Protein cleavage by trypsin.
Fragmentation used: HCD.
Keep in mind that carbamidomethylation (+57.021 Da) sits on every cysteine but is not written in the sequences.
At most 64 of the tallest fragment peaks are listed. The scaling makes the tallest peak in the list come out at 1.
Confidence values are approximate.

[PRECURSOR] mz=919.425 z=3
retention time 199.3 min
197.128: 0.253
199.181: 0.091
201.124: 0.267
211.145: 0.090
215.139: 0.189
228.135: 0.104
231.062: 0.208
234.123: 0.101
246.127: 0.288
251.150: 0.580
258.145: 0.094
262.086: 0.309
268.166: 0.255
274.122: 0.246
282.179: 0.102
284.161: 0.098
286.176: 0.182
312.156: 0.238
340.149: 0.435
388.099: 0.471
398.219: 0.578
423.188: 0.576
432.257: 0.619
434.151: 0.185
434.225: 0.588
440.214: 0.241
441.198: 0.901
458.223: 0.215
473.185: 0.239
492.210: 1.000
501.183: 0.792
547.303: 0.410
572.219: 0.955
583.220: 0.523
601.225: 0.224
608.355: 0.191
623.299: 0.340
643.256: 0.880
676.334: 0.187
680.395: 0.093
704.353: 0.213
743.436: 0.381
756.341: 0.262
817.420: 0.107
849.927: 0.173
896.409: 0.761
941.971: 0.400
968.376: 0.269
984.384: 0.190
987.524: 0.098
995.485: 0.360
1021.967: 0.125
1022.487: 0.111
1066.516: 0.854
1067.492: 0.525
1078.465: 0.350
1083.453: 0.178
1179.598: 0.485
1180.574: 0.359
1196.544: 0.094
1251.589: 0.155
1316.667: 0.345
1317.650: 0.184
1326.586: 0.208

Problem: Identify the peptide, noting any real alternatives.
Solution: (pyro)-QEVTCLCPSPDGLHLAVGYEDGSIR (confidence 0.99)

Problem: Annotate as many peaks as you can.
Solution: 432.257 = y(4)+, 676.334 = y(6)+, 896.409 = y(8)+, 995.485 = y(9)+, 1066.516 = y(10)+, 1179.598 = y(11)+, 1316.667 = y(12)+, 849.927 = y(16)++, 941.971 = y(18)++, 1021.967 = y(19)++, 340.149 = b(3)+, 441.198 = b(4)+, 601.225 = b(5)+, 423.188 = b(4)-H2O+, 583.220 = b(5)-H2O+, 312.156 = a(3)+, 228.135 = int. AVG, 258.145 = int. GSI, 434.151 = int. CLC